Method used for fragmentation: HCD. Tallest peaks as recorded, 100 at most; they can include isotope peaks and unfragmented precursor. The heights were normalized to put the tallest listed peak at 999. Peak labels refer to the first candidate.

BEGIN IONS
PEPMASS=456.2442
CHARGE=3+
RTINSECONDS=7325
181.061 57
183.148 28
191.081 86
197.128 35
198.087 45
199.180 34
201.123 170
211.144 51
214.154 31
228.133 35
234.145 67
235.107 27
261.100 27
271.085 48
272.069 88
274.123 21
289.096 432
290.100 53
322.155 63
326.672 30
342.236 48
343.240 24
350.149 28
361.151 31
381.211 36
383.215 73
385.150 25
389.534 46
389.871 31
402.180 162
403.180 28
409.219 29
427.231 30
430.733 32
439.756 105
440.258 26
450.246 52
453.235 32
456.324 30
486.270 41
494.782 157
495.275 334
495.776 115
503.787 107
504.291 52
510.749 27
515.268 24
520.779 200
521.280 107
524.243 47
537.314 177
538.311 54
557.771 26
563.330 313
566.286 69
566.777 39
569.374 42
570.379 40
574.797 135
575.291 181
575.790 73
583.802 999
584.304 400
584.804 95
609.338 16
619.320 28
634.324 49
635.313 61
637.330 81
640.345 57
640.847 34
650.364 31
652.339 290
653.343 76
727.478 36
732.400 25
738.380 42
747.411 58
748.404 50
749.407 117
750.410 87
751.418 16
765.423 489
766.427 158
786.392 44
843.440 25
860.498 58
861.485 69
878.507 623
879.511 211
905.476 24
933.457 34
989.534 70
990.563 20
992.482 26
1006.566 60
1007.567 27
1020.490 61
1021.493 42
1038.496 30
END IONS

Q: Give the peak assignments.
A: y2 +SK = 234.145, y3 +F = 381.211, y4 +R = 537.314, y5 +D = 652.339, y5++ = 326.672, y6 +L = 765.423, y6++ = 383.215, y7 +L = 878.507, y7++ = 439.756, y8 +Q = 1006.566, y8++ = 503.787, y9++ +C(+57.02) = 583.802, y9+++ = 389.534, y10++ +L = 640.345, y10+++ = 427.231, b2 +SL = 201.123, b3 +C(+57.02) = 361.151, y5-H2O = 634.324, y5-NH3 = 635.313, y6-H2O = 747.411, y6-NH3 = 748.404, y7-H2O = 860.498, y7-NH3 = 861.485, y8-NH3 = 989.534, y8-H2O++ = 494.782, y8-NH3++ = 495.275, y9-H2O++ = 574.797, y9-NH3++ = 575.291, internal-FS = 235.107, internal-C(+57.02)Q-CO = 261.100, internal-LC(+57.02) = 274.123, internal-C(+57.02)Q = 289.096, internal-LC(+57.02)Q = 402.180, internal-C(+57.02)Q iso1 = 290.100, y9+++ iso1 = 389.871, internal-LC(+57.02)Q iso1 = 403.180, y7++ iso1 = 440.258, y8-NH3++ iso1 = 495.776, y8++ iso1 = 504.291, y9-NH3++ iso1 = 575.790, y9++ iso1 = 584.304, y9++ iso2 = 584.804, y10++ iso1 = 640.847, y5 iso1 = 653.343, y6 iso1 = 766.427, y7 iso1 = 879.511, y8 iso1 = 1007.567

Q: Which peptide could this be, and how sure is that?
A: SLC(+57.02)QLLDRFSK
How sure: 99%